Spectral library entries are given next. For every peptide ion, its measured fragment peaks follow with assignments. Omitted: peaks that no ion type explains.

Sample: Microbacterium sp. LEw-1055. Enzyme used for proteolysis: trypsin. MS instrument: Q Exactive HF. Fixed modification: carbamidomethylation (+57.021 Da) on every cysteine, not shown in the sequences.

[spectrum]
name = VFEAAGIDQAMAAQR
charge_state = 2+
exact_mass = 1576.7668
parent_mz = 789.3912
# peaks
120.081, 999 "Imm-F"
175.119, 158 "y1+"
201.086, 119 "internal-EA"
219.149, 602 "a2+"
247.144, 485 "b2+"
277.118, 188 "internal-FE"
376.191, 134 "b3+"
445.250, 129 "y4+"
775.392, 215 "y7+"
890.411, 499 "y8+"
1060.526, 707 "y10+"
1131.555, 516 "y11+"
Confidence in the match: 99%

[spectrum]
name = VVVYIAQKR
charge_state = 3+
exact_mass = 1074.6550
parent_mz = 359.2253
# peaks
84.081, 109 "Imm-K-NH3"
86.097, 561 "Imm-L/I"
136.076, 999 "Imm-Y"
171.149, 568 "a2+"
175.119, 362 "y1+"
199.144, 139 "b2+"
235.144, 266 "internal-VY-CO"
263.140, 85 "internal-VY"
502.312, 294 "y4+"
615.395, 144 "y5+"
778.456, 81 "y6+"
Confidence in the match: 99%